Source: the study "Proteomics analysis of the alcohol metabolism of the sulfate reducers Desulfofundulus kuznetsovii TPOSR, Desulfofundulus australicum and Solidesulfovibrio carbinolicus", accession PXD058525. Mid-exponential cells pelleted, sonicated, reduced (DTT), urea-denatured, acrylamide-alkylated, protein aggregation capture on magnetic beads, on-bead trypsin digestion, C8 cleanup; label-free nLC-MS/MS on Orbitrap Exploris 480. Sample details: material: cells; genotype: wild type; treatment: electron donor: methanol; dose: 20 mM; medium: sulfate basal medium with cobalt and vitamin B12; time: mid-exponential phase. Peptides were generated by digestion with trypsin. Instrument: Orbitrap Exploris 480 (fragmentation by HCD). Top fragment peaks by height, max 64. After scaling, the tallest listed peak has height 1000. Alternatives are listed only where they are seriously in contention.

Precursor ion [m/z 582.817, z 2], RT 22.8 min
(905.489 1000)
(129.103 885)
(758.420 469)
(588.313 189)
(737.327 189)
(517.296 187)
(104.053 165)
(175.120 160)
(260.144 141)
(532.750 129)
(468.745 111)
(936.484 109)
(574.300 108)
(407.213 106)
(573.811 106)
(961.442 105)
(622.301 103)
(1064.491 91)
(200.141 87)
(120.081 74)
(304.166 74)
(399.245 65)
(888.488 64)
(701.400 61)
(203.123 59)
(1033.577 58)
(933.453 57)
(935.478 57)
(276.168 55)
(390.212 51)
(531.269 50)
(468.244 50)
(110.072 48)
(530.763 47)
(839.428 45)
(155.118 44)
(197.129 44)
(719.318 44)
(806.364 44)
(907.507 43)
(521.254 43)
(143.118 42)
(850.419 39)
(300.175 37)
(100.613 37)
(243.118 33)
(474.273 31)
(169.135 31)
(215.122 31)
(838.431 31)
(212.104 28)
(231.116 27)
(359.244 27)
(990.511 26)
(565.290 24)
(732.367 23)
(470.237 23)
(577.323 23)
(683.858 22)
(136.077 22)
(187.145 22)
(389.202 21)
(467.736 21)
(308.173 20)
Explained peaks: y8 at 905.489; y7 at 758.420; y5 at 588.313; y9^2+ at 517.296; imm M at 104.053; y1 at 175.120; b2 at 260.144; parent-17^2+ at 574.300; b3 at 407.213; parent-18^2+ at 573.811; imm F at 120.081; y2 at 304.166; y6 at 701.400; y9 at 1033.577; b2-17 at 243.118; b9 at 990.511; b5 at 577.323; b3-18 at 389.202
Candidate peptides:
1. MKFGLGQVER 0.99
Modifications: none
Formula: C51H85N15O14S
Theoretical neutral mass: 1163.6121 Da
Bonds covered: 7 of 9
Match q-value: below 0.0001
Observed mass: 1163.619 Da